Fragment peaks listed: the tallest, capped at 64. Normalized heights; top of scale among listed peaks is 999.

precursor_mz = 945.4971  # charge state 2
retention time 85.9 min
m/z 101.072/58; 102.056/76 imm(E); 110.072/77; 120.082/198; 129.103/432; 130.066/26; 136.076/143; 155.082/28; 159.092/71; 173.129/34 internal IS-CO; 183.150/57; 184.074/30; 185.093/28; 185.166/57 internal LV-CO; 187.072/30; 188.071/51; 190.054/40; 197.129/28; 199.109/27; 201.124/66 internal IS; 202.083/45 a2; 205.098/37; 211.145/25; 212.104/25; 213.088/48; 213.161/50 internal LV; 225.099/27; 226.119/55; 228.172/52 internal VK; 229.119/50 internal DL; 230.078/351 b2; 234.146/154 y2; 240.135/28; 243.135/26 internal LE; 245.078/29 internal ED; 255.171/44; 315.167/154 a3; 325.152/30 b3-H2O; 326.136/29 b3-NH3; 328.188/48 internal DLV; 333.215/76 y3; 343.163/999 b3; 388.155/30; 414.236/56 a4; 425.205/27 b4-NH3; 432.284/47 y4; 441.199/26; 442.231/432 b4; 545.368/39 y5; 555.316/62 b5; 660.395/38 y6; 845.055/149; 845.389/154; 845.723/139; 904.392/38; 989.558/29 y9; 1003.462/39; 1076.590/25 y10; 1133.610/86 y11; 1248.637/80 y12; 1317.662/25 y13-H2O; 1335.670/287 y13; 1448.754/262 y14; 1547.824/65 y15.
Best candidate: NDLVISDGSSLEDLVVKS
Confidence: confident, 99%
Also possible: none
PTMs: none; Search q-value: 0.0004; Protein: Polyadenylate-binding protein-interacting protein 2 (Paip2, Q9D6V8); Residues: 92-109; Species: Mus musculus; Observed mass: 1888.980 Da; Residues the ladder does not order: N1-D2, S10-E12, K17-S18

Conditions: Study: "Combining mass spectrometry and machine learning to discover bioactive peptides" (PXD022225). The sample under study is from Mus musculus. Experimental condition: material: brain; strain: C57BL/KS; genotype: Lepr db/+; health: lean control; time: age 15 weeks. The workflow contained no protease digestion step. Fragmented by HCD.